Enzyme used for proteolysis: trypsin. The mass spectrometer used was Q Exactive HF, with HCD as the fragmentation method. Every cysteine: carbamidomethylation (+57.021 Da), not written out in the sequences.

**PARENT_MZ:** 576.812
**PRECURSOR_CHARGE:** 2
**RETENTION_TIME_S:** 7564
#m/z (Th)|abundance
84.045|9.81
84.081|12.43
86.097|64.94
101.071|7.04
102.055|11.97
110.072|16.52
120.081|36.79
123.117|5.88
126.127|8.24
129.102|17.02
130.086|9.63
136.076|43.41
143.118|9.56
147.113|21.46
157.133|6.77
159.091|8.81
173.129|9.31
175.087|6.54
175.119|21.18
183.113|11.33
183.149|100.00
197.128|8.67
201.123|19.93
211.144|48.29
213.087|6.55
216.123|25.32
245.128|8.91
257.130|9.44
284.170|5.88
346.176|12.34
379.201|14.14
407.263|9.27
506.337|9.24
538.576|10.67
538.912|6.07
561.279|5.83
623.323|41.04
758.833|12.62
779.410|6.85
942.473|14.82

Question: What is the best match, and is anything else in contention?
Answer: PLYGVPFTMK
ID confidence: 99%

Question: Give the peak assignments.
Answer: 147.113: y1 | 379.201: y3 | 623.323: y5 | 779.410: y7 | 942.473: y8 | 211.144: b2 | 129.102: y1-H2O | 130.086: y1-NH3 | 183.149: a2 | 197.128: internal VP | 245.128: internal PF | 346.176: internal PFT | 84.081: K-NH3 immonium | 86.097: L/I immonium | 120.081: F immonium | 136.076: Y immonium

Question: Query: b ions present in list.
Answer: b2.

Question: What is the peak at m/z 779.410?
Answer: At m/z 779.410: y7, corresponding to the last 7 residues (GVPFTMK), charge 1+.